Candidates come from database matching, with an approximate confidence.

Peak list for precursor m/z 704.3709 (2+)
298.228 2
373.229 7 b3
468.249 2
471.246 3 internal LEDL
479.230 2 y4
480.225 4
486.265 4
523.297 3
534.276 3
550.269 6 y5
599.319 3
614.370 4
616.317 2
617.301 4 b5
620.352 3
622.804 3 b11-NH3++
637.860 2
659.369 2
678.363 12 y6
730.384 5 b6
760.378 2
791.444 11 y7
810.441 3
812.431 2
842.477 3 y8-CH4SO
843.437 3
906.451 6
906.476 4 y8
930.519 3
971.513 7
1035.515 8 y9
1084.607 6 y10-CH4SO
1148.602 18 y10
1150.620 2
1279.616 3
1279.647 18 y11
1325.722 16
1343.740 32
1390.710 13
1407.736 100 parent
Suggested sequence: KMLEDLKAGM[+15.9949]QK
Match probability: 99%
Other contenders: none in contention
Modifications: oxidation on M10 | Chemical formula: C59H106N16O19S2 | Calculated mass: 1406.7262 Da | Error: +0.8 ppm | Backbone bonds with an ion: 8 of 11 | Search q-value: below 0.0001 | Order not shown by the fragments: G9-K12

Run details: Material from Chryseobacterium nematophagum was analysed. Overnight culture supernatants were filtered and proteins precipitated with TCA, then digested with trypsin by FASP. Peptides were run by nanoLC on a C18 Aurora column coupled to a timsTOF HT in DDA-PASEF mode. Sample details: material: culture supernatant (secreted proteins); time: overnight culture; extract: TCA precipitation. Proteolysis was carried out with trypsin. The data come from timsTOF HT.